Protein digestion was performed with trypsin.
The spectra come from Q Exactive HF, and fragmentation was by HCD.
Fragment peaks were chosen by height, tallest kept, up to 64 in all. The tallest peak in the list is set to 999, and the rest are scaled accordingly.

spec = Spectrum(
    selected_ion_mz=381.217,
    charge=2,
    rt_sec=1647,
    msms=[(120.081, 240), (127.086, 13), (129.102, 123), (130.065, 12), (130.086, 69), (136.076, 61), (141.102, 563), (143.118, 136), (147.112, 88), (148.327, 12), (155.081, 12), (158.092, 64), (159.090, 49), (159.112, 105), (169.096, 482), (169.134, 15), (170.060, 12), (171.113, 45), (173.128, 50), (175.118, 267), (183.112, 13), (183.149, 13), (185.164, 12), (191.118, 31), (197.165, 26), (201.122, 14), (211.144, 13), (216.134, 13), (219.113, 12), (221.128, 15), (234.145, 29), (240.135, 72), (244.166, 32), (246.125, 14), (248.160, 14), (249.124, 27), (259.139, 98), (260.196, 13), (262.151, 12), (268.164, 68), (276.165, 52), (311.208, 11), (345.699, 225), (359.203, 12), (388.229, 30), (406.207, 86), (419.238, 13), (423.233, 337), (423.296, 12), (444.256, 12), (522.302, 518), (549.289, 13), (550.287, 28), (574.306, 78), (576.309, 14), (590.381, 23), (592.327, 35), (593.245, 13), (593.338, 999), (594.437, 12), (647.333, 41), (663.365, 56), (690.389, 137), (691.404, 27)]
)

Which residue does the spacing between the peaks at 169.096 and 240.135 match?
The peaks are 71.039 apart, matching alanine (A) with residue mass 71.037.

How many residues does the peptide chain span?
The peptide is 7 residues long.

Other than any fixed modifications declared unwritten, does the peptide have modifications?
No, none.

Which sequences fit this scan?
APAVFTR
Reliability: very high
Alternatives: -

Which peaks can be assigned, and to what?
175.118 (y1), 276.165 (y2), 423.233 (y3), 522.302 (y4), 593.338 (y5), 690.389 (y6), 345.699 (y6^2), 169.096 (b2), 240.135 (b3), 158.092 (y1-NH3), 259.139 (y2-NH3), 406.207 (y3-NH3), 576.309 (y5-NH3), 141.102 (a2), 143.118 (internal-AV-CO), 171.113 (internal-AV), 221.128 (internal-FT-CO), 249.124 (internal-FT), 268.164 (internal-PAV), 120.081 (immonium F)